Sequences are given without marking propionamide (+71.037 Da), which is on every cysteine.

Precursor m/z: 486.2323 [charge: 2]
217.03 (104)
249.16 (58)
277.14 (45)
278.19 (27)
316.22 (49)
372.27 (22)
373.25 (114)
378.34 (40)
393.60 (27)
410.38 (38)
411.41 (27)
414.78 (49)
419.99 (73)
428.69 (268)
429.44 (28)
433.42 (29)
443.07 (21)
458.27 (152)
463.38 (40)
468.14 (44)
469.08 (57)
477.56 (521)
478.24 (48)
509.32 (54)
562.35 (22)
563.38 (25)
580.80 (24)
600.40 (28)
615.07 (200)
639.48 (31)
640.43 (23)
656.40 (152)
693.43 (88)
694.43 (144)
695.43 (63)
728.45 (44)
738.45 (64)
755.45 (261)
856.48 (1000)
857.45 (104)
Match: SEVFHQQP
Certainty: 99%
PTMs: none; Chemical formula: C43H62N12O14; Cleavages seen: 6 of 7; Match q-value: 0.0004
Peaks accounted for:
ion	m/z
b7	856.48
precursor-H2O++	477.56
b7++	428.69
y6	755.45
y5	656.40
b7 isotope	857.45
b2	217.03
y6-NH3	738.45
y4	509.32
b3	316.22
b6	728.45
y6++	378.34
b4	463.38
b5	600.40
y3	372.27

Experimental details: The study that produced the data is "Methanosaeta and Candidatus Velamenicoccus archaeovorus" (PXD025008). Conditions of this sample: run type: fraction series; organism: Methanosaeta and Candidatus Velamenicoccus archaeovorus (enrichment culture); material: cells; medium: methanogenic medium with limonene as carbon source; fraction: gel slice 10. The proteins were cleaved with trypsin. The fragmentation method was CID, and the measurements were made on LTQ Orbitrap Velos. The fragment scans are low resolution (about ±0.5 m/z).